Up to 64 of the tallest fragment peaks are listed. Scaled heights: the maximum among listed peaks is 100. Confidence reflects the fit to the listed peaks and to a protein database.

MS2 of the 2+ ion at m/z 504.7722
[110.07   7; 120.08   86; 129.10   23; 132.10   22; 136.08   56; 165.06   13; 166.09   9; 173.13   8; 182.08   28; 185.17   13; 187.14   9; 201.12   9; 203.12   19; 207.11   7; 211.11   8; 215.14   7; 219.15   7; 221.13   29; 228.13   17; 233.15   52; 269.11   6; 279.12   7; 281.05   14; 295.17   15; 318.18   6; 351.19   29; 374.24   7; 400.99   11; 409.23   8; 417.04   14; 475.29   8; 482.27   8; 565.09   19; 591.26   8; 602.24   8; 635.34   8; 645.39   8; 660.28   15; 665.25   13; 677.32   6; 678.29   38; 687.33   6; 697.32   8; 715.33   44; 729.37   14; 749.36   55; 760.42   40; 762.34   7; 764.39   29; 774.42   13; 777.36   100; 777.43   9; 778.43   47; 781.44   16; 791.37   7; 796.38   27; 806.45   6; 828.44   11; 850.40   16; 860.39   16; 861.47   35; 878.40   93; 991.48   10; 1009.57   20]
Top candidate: FTDGITNKL (secure)
Modified residues: none; Calculated monoisotopic mass: 1007.5288 Da; Precursor mass error: +1.1 ppm; Explained intensity: 18%; Backbone bonds with an ion: 6 of 8; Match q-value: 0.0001; Neutral mass: 1007.530 Da; Order not shown by the fragments: G4-I5, N7-K8
Annotated peaks: 120.08 [imm(F)]; 132.10 [y_1]; 221.13 [a_2]; 374.24 [y_3]; 475.29 [y_4]; 645.39 [y_6]; 760.42 [y_7]; 861.47 [y_8]

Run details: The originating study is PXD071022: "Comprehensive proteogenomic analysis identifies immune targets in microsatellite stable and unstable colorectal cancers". organism=Homo sapiens. The workflow contained no protease digestion step. Instrument of acquisition: Orbitrap Ascend.